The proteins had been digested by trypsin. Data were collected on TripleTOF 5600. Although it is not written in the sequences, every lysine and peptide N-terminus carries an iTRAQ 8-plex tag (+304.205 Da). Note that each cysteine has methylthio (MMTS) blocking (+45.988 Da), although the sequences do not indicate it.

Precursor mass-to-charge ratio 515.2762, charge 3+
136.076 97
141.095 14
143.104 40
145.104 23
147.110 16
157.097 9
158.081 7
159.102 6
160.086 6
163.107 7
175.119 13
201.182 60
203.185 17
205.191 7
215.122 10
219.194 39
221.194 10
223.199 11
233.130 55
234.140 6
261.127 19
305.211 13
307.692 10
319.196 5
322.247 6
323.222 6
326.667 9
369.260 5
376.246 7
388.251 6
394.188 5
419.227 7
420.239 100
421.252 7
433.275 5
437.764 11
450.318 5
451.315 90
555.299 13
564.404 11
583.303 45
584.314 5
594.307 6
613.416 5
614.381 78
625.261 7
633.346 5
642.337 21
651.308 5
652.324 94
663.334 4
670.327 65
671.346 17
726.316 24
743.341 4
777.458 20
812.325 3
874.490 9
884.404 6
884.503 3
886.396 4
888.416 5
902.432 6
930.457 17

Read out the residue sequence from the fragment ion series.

The precursor, m/z 515.2762 with charge state 3+, has neutral mass 1542.807 Da.

y series, C-terminal residue first, counted from water plus a proton (19.018):
y1 451.315: +432.297 = K(+304.21)
y2 614.381: +163.066 = Y
y3 777.458: +163.077 = Y
From the end of the y ladder to the whole peptide (MH+): 766.36 = a gap, not read here

b series | from N-terminus | start H+ (1.007):
b1 420.239: +419.232 = D with the terminal +304.21
b2 583.303: +163.064 = Y
b3 670.327: +87.024 = S
b5 930.457: +260.130 = a gap that fits L/I + M(+15.99), or P + Y (order open)
Subtract the last b ion from the whole peptide (MH+, less water): 595.35 = a gap that fits K(+304.21) + Y (order open)

The complement of y 777.458 lies 97.04 from b 670.327: P

With a calculated mass of 1542.818 Da, DYSPYYK is the matched peptide.

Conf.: fairly high
Marked peaks: y1 +K at 451.315; y2 +Y at 614.381; y2++ at 307.692; y3 +Y at 777.458; y4 +P at 874.490; b1 +D at 420.239; b2 +Y at 583.303; b3 +S at 670.327; b5 +PY at 930.457; b3-H2O at 652.324; a2 at 555.299; a3 at 642.337; immonium Y at 136.076; tag ion at 305.211